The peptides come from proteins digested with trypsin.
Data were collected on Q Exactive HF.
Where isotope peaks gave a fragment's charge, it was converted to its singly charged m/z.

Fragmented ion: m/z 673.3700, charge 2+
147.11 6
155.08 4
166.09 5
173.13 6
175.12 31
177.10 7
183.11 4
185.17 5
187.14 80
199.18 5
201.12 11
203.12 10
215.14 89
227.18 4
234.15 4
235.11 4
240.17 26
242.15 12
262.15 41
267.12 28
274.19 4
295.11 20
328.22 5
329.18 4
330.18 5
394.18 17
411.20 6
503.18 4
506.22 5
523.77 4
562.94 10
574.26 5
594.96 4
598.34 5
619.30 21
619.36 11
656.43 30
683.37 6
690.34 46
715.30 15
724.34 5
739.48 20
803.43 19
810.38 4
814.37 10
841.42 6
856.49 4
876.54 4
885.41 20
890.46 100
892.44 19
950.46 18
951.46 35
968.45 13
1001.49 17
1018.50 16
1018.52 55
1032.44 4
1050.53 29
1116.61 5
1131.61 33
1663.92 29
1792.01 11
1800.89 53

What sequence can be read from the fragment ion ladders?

Precursor: m/z 673.3700; charge: 2+; neutral mass: 1344.725 Da.

y-ion ladder, read starting at the C-terminus, from H2O plus a proton (19.018):
y1 175.12: +156.10 = R
y2 262.15: +87.03 = S
y4 506.22: +244.07 = a gap consistent with D + E, or M(+15.99) + P
y5 619.30: +113.08 = L/I
y6 690.34: +71.04 = A
y7 803.43: +113.09 = L/I
y8 890.46: +87.03 = S
y9 1018.52: +128.06 = Q
y10 1131.61: +113.09 = L/I
From the end of the y ladder to the whole peptide (MH+): 214.12 = a gap consistent with L/I + T

With a proton (1.007) as the starting point, the b ladder from the N-terminus reads:
b2 215.14: +214.13 = a gap consistent with L/I + T
b3 328.22: +113.08 = L/I

Putting the steps together: [gap 214.13]LQSLAL[gap 244.07]SR. This is not a full sequence. Leu and Ile weigh the same, so both are written L.

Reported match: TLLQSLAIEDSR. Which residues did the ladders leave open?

214.13 = TL (calculated 214.132)
244.07 = ED (calculated 244.070)
The whole peptide comes to 1344.725 Da, against 1344.725 measured.

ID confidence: 0.99
Interpreted peaks: 175.12 = y1, 262.15 = y2, 506.22 = y4, 619.30 = y5, 690.34 = y6, 803.43 = y7, 890.46 = y8, 1018.52 = y9, 1131.61 = y10, 215.14 = b2, 328.22 = b3, 1001.49 = y9-NH3, 187.14 = a2, 173.13 = internal-SL-CO, 183.11 = internal-SL-H2O, 199.18 = internal-LL-CO, 201.12 = internal-SL, 227.18 = internal-LL, 242.15 = internal-LQ, 329.18 = internal-LQS